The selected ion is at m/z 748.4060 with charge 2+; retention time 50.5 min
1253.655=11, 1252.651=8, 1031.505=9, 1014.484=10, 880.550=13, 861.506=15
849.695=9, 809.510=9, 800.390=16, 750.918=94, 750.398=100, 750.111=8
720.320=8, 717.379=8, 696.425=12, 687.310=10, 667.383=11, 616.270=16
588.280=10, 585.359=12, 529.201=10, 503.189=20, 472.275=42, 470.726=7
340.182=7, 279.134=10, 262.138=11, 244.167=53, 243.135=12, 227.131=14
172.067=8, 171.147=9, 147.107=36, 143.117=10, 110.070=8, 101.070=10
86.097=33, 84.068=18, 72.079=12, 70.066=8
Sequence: YSDHIALPIELPK
Chance of being right: 90%
Lower-ranked matches: none in contention
PTMs: none
Chemical formula: C70H110N16O20
Calculated mass: 1494.8082 Da
Intensity explained: 31%
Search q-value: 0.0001
Taxon: Pseudomonas taiwanensis
Peak assignments:
y2	244.167
y6	696.425
y7	809.510
y8	880.550
b4	503.189
b5	616.270
b6	687.310
b7	800.390
b11	1252.651
PIE internal	340.182
imm(P)	70.066
imm(L/I)	86.097
imm(H)	110.070
b11 iso1	1253.655

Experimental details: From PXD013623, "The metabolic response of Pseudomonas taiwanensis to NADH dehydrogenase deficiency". Material from Pseudomonas taiwanensis was analysed. The digestion used trypsin. Instrument of acquisition: 6550 iFunnel Q-TOF LC/MS.